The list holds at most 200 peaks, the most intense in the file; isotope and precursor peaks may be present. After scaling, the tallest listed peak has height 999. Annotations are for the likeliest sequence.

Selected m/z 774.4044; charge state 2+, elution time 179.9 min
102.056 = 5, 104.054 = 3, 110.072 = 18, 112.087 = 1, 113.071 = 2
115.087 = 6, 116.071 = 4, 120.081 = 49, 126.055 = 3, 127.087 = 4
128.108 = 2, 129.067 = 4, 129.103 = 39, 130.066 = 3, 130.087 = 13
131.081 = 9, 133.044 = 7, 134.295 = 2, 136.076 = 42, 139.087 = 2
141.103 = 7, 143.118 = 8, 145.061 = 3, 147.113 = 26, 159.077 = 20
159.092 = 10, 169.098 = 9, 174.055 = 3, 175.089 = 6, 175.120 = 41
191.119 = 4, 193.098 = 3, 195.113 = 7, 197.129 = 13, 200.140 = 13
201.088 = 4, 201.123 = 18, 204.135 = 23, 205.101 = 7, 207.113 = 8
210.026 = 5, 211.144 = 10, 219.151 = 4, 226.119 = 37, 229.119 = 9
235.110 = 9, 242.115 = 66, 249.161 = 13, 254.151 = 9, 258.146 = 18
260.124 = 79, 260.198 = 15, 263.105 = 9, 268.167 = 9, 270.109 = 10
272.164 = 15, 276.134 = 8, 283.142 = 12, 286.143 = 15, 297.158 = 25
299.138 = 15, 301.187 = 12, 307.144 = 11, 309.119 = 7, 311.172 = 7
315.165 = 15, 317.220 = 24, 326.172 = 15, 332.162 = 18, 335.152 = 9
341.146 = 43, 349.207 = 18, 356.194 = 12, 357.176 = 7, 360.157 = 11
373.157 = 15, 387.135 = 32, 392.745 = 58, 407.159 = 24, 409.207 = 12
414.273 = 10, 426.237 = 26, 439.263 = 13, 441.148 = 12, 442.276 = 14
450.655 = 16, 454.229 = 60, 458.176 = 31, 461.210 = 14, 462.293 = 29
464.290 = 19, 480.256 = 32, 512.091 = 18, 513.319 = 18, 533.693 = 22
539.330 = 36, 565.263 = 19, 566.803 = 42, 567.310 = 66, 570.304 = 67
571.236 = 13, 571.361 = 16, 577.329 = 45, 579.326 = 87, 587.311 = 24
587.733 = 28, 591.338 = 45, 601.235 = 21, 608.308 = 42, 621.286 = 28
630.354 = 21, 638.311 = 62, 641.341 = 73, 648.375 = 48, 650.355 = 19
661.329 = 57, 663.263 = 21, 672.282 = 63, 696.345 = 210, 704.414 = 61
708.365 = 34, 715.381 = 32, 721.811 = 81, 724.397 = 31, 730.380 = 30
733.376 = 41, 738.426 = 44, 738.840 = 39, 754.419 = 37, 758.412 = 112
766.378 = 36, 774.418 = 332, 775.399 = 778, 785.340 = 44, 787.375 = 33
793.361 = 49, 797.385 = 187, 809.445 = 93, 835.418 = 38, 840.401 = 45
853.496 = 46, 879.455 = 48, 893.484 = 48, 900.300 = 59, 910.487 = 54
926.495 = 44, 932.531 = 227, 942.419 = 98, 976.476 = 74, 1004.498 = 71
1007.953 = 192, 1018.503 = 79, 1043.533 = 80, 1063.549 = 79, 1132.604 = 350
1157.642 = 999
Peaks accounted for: 147.113 (y1 +K), 349.207 (y3 +TT), 462.293 (y4 +L), 591.338 (y5 +E), 704.414 (y6 +L), 932.531 (y8 +DI), 1157.642 (y10 +PQ), 579.326 (y10++), 159.077 (b2 +SA), 260.124 (b3 +T), 129.103 (y1-H2O), 130.087 (y1-NH3), 242.115 (b3-H2O), 373.157 (b4-H2O), 131.081 (a2), 341.146 (internal PQD), 357.176 (internal QDI), 454.229 (internal PQDI), 102.056 (immonium E), 104.054 (immonium M)
ID: SATMPQDILELTTK
Chance of being right: 99%
PTMs: none; Theoretical neutral mass: 1546.7913 Da; Precursor mass error: +1.9 ppm; Share of listed intensity explained: 25%; Cleavage: one end was not made by the enzyme; Order taken from the database: S1-A2, P5-Q6, D7-I8

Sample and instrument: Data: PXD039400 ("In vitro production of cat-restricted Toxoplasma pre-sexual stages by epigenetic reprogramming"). Species listed for the study: Homo sapiens and Toxoplasma gondii RH. Experimental condition: strain: RH AP2XII-1 mAID / AP2XI-2 mAID; material: infected human foreskin fibroblast cells; genotype: AP2XII-1 and AP2XI-2 conditional double knockdown (auxin-inducible degron); treatment: indole-3-acetic acid (AP2 depletion); time: 48 h; medium: DMEM with 10% fetal bovine serum. For digestion, trypsin was used. Mass spectrometer used: Q Exactive HF.